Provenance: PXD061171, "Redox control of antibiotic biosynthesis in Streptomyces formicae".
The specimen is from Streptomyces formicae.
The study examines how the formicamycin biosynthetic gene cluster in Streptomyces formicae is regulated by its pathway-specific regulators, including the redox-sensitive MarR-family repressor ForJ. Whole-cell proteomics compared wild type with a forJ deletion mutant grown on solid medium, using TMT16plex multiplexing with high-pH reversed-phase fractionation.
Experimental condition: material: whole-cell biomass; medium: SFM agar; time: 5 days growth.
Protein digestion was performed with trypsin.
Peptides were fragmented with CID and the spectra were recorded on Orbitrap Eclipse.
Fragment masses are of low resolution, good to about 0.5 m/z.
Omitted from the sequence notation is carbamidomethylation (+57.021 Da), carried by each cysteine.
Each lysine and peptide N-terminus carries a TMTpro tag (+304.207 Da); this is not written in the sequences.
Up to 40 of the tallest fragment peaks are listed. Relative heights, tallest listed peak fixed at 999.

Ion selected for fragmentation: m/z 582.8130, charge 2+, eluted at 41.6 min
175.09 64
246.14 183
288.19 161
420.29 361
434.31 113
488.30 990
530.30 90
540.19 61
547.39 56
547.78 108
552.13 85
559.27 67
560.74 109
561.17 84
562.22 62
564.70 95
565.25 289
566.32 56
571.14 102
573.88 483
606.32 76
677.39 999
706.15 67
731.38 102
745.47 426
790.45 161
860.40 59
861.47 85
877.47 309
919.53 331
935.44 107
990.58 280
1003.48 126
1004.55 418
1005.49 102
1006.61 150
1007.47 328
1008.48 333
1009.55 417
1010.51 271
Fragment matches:
175.09,y1
288.19,y2
420.29,b1
488.30,y4
573.88,precursor-18^2+
677.39,b4
745.47,y7
860.40,b6-17
877.47,b6
990.58,b7
Possible peptides:
1) DAADEALR (60%)
2) EGADLAER (10%)
Different peptides fit this precursor.
Measured neutral mass: 1163.611 Da